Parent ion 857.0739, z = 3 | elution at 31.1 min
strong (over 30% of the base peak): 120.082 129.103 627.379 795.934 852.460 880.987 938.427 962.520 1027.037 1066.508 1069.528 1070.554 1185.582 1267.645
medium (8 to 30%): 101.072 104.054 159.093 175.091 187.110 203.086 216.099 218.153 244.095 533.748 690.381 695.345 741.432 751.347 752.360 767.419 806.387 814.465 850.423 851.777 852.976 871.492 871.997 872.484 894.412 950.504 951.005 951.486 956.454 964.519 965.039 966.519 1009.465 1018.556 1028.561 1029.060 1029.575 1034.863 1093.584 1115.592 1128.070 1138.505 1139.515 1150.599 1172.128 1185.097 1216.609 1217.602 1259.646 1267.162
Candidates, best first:
1. SVAFLHADDLFSQEADQGGEAYAK (good, 90%)
Chemical formula: C113H165N29O40; Calculated mass: 2568.1769 Da; Share of listed intensity explained: 22%; Protein match: Leu/Ile/Val-binding protein homolog 5 (DEACI_1848, A0A8S0Y2U3); Residues: 185-208; Organism: Acididesulfobacillus acetoxydans; Stretches of unproven order: S1-V2, A3-D9, S12-Q13, D16-Q17, G18-Y22, A23-K24
Fragment matches: 218.153: y2, 695.345: y7, 938.427: y9, 1009.465: y10, 1138.505: y11, 187.110: b2, 956.454: b9, 1069.528: b10, 1216.609: b11, 129.103: y1-H2O, 806.387: y8-NH3, 101.072: imm Q, 120.082: imm F, 1139.515: y11 13C

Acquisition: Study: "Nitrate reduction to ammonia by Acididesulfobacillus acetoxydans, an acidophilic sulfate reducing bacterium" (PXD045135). This one is from Acididesulfobacillus acetoxydans. Sample conditions: strain: DSM 29876; material: cells; medium: anoxic basal medium with glycerol and yeast extract; time: mid-exponential phase; treatment: sulfate as electron acceptor (20 mM sulfate). The digestion used trypsin. MS2 spectra: HCD, acquired on Orbitrap Exploris 480.